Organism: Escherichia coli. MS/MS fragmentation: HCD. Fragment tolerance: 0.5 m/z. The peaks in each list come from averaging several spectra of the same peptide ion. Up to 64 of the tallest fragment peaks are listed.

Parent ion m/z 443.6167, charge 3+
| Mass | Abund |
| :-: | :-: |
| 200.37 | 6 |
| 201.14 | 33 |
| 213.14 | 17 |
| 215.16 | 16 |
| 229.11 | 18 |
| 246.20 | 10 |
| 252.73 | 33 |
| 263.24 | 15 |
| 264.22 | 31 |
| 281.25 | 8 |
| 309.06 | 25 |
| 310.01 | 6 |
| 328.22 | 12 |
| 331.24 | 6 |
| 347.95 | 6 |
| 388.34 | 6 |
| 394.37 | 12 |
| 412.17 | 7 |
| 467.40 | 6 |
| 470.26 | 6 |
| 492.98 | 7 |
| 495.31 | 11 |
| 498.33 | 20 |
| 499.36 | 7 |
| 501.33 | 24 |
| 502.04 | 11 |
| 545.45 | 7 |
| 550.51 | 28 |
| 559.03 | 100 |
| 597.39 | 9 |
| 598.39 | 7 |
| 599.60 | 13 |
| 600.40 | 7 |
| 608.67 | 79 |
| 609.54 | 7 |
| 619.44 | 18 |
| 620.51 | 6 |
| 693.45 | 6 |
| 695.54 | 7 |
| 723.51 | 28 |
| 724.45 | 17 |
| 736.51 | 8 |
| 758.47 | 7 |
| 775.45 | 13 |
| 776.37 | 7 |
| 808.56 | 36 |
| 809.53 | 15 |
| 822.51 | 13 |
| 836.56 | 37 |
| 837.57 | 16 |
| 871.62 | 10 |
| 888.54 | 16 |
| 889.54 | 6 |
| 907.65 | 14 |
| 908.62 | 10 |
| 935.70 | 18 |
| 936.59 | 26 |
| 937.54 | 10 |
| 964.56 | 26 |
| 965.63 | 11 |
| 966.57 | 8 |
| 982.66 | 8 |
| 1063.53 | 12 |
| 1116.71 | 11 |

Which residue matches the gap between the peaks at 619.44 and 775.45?
Between the peaks lies a gap of 156.01, matching arginine (R), for which the residue mass is 156.10.

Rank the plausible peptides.
* IVDLLRPQL(+6.02)QK: high

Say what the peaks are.
  213.14 b2
  328.22 b3
  388.34 y6^2+
  394.37 y3
  501.33 y8^2+
  559.03 y9^2+
  599.60 y10-H2O^2+
  608.67 y10^2+
  619.44 y5
  620.51 y5 isotope
  693.45 b6-NH3
  758.47 y6-NH3
  775.45 y6
  776.37 y6 isotope
  888.54 y7
  889.54 y7 isotope
  935.70 b8
  1116.71 y9